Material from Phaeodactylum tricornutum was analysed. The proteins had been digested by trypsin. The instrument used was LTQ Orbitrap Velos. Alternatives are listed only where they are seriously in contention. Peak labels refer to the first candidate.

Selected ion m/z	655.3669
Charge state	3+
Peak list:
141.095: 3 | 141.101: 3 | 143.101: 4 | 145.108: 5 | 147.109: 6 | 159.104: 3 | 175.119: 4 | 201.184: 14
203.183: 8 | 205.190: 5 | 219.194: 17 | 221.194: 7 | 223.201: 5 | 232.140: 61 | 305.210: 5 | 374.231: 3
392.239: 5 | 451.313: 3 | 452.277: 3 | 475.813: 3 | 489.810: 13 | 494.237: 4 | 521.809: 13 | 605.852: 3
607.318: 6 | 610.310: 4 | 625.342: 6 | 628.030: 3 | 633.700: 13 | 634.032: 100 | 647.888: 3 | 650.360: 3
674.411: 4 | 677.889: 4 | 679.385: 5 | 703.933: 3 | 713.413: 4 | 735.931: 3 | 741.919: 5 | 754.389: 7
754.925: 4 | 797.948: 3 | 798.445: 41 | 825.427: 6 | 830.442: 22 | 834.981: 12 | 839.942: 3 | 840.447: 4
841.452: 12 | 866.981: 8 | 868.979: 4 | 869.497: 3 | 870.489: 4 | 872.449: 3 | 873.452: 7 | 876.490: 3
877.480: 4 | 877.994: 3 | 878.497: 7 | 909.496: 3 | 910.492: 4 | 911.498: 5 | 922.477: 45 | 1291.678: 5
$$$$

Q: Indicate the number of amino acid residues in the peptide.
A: 12 amino acid residues.

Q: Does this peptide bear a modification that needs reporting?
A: Yes. Modification entry: an iTRAQ 8-plex tag on the N-terminus, oxidation on M2 and an iTRAQ 8-plex tag on K4.

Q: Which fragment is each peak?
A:
mz,ion
175.12,y1 +R
232.14,y2 +G
494.24,y4 +FD
607.32,y5 +L
754.39,y6 +F
825.43,y7 +A
922.48,y8 +P
677.89,y9++ +K[iTRAQ8plex]
713.41,y10++ +A
392.24,b1 +[iTRAQ8plex]-S
610.31,b3 +M[Oxidation]A
521.81,b4++ +K[iTRAQ8plex]
605.85,b6++ +PA
679.39,b7++ +F
735.93,b8++ +L
866.98,b10++ +FD
634.03,parent-CH4SO+++
305.21,intact tag

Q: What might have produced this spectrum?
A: [iTRAQ8plex]-SM[Oxidation]AK[iTRAQ8plex]PAFLFDGR
ID confidence: firm, 99%

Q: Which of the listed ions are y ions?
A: y1, y2, y4, y5, y6, y7, y8, y9 and y10.

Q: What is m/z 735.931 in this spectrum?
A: The peak at m/z 735.931 is b8++: the first 8 residues (SMAKPAFL), charge 2+.

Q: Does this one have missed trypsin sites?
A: It has none.

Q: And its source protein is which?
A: UDP-glucose 6-dehydrogenase (PTTT1_LOCUS43523, A0A8J9SGH1), residues 404 to 415.